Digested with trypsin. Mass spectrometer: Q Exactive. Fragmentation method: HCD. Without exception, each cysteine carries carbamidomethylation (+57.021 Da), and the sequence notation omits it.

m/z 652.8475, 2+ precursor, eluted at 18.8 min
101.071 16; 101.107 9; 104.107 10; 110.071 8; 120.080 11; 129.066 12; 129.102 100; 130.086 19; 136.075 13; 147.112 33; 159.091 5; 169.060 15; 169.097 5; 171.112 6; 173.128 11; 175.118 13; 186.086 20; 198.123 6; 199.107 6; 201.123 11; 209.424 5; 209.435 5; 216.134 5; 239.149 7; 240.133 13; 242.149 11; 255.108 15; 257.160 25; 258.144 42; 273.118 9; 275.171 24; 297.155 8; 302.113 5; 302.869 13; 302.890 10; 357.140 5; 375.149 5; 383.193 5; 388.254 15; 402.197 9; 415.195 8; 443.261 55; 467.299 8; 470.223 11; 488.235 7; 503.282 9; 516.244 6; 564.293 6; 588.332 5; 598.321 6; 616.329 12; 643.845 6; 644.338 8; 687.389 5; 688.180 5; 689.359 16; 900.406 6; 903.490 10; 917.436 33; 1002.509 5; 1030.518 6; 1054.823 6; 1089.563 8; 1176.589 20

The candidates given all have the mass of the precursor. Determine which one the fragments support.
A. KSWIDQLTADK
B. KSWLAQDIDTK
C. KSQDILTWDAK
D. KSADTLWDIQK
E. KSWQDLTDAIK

D, sequence KSADTLWDIQK.

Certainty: 0.99
Annotated peaks:
101.071 immonium Q
101.107 a1
129.102 y1-H2O
130.086 y1-NH3
147.112 y1
159.091 immonium W
198.123 b2-H2O
199.107 b2-NH3
216.134 b2
257.160 y2-H2O
258.144 y2-NH3
275.171 y2
375.149 int. SADT
388.254 y3
402.197 b4
415.195 int. LWD
503.282 y4
516.244 int. DTLW
588.332 a6
598.321 b6-H2O
616.329 b6
643.845 precursor-H2O^2
689.359 y5
900.406 b8-NH3
903.490 y7
917.436 b8
1030.518 b9
1089.563 y9
1176.589 y10